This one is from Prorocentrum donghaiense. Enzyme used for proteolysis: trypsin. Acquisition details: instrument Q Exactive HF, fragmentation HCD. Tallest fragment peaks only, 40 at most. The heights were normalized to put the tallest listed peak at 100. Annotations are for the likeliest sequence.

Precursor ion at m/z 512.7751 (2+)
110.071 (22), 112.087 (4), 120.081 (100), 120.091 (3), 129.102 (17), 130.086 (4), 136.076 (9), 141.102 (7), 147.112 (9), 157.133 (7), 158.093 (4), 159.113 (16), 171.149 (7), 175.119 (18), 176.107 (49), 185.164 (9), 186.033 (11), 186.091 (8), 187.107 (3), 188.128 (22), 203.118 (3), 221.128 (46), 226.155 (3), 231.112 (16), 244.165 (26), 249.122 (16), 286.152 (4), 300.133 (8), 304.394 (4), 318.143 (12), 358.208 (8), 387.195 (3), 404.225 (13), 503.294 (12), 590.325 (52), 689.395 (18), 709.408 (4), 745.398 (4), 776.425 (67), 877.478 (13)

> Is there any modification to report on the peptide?
No modifications to list.

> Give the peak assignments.
mz,ion
112.087,immonium R-NH3
120.081,immonium F
158.093,y1-NH3
159.113,int. SV-CO
175.119,y1
187.107,int. SV
221.128,a2
231.112,b2-H2O
249.122,b2
286.152,y2-NH3
318.143,b3-H2O
387.195,y3-NH3
404.225,y3
503.294,y4
590.325,y5
689.395,y6
776.425,y7
877.478,y8

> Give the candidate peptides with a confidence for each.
{"FTSVSVTQR": "99%"}

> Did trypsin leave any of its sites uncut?
None were missed.

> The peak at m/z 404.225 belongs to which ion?
At m/z 404.225: y3, corresponding to the last 3 residues (TQR), charge 1+.

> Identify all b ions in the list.
b2.

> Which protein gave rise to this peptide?
DUF493 family protein (PCOR1329_LOCUS48386, A0ABN9UGN9, Prorocentrum cordatum), residues 75 to 83.